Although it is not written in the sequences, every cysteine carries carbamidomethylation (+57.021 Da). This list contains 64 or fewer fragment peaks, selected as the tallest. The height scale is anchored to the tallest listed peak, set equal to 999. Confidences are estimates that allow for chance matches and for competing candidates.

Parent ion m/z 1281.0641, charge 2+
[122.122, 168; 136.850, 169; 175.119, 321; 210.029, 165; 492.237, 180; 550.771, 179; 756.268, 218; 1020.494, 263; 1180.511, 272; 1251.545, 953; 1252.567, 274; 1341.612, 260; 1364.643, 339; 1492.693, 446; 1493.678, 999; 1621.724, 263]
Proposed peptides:
  DGPCYYALEGAIACAGATVEWMR [90%]
Chemical formula: C111H165N29O35S3; Calculated monoisotopic mass: 2560.1185 Da; Intensity explained: 60%; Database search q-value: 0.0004; Protein match: Glycerol kinase, glycosomal (GK, Q9NJP9); Location: 306-328; Taxon: Trypanosoma brucei
Fragment matches: 175.119 (y1), 492.237 (y3), 1020.494 (y9), 1180.511 (y10), 1251.545 (y11), 1364.643 (y12), 1492.693 (y14), 1621.724 (y15), 756.268 (b6)

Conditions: The sample was obtained from Trypanosoma brucei. Experimental condition: material: cells; time: bloodstream form. The peptides come from proteins digested with trypsin. MS used: Q Exactive. Fragments with a clear isotope pattern were recalculated as singly charged ions.